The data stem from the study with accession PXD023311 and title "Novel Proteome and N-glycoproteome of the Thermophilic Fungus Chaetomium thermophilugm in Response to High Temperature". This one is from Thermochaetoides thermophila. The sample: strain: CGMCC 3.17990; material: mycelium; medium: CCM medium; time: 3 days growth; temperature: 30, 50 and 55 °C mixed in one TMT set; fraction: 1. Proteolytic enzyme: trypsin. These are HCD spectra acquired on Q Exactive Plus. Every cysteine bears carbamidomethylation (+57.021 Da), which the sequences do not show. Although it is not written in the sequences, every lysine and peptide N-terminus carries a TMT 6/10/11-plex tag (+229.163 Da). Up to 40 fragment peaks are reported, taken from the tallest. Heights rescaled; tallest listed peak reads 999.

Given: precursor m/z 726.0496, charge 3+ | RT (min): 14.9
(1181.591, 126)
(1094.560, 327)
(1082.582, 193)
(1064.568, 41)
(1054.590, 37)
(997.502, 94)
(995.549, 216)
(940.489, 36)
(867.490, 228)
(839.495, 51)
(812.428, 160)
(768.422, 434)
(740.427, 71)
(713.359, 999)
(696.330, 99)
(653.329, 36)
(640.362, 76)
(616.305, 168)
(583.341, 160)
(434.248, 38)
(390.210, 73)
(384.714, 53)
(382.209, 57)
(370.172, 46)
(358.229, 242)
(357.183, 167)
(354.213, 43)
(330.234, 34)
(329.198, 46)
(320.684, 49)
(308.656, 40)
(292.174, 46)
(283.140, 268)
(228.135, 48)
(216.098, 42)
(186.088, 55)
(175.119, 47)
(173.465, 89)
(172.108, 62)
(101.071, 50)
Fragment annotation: y1 +R 175.119, y3 +SQ 390.210, y5 +PE 616.305, y5++ 308.656, y6 +P 713.359, y6++ 357.183, y7 +V 812.428, y8 +Q 940.489, y9 +G 997.502, y10 +P 1094.560, y11 +S 1181.591, b1 +Q 358.229, b3 +PQ 583.341, b4 +G 640.362, b5 +Q 768.422, b6 +V 867.490, b7 +Q 995.549, b8 +S 1082.582, y6-NH3 696.330, b8-H2O 1064.568, a1 330.234, a5 740.427, a6 839.495, a8 1054.590, internal-QG 186.088, internal-QS 216.098, internal-QV 228.135, internal-PQG 283.140, internal-QSPG 370.172, internal-PGQV 382.209, Q immonium 101.071
ID: QPQGQVQSPGQVPPESQR
Estimated confidence: high
Molecular formula: C89[13C]4H151N28[15N]O31
Mass error: +1.6 ppm
Bond coverage: 14 of 17
Protein: Protein-lysine N-methyltransferase EFM4 (EFM4, G0S6J0)
Protein's organism: Chaetomium thermophilum
Order not fixed by the main ion series: P2-Q3, P14-E15, S16-Q17